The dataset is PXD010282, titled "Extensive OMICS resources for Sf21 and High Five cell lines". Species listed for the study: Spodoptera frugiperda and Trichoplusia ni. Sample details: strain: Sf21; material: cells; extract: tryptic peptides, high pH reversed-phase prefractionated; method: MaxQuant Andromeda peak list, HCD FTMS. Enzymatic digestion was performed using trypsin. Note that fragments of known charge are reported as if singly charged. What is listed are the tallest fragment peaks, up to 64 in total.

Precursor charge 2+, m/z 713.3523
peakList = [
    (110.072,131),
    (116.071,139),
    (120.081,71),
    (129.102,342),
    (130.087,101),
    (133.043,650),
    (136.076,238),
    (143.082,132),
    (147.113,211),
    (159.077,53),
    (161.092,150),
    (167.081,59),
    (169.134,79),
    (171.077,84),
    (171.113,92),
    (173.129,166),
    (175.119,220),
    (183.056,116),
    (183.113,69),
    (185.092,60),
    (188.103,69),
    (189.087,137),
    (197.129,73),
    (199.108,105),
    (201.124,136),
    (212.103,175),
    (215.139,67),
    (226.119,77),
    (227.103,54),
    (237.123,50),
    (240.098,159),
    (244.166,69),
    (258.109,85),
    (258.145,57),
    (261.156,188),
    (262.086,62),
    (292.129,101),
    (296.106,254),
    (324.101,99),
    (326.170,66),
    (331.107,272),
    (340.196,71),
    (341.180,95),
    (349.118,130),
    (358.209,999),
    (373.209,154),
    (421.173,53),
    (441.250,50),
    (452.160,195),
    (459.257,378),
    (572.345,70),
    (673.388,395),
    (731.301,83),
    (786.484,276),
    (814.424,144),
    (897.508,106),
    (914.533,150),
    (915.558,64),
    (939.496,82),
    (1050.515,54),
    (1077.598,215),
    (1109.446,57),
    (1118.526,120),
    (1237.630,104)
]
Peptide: STC[+57.0215]YQITLTPNK [confident]
Mods: carbamidomethylation on C3; Precursor neutral mass: 1424.690 Da; Order taken from the database: S1-T2, Q5-I6
Fragment annotation:
147.113: y1+
261.156: y2+
358.209: y3+
459.257: y4+
572.345: y5+
673.388: y6+
914.533: y8+
1077.598: y9+
1237.630: y10+
189.087: b2+
349.118: b3+
129.102: y1-H2O+
130.087: y1-NH3+
340.196: y3-H2O+
341.180: y3-NH3+
441.250: y4-H2O+
897.508: y8-NH3+
171.077: b2-H2O+
331.107: b3-H2O+
161.092: a2+
171.113: internal-TP-CO
197.129: internal-IT-H2O
199.108: internal-TP
212.103: internal-PN
215.139: internal-IT
262.086: internal-TC[+57.0215]
292.129: internal-YQ
296.106: internal-C[+57.0215]Y-CO
324.101: internal-C[+57.0215]Y
452.160: internal-C[+57.0215]YQ
133.043: immonium C(cam)
136.076: immonium Y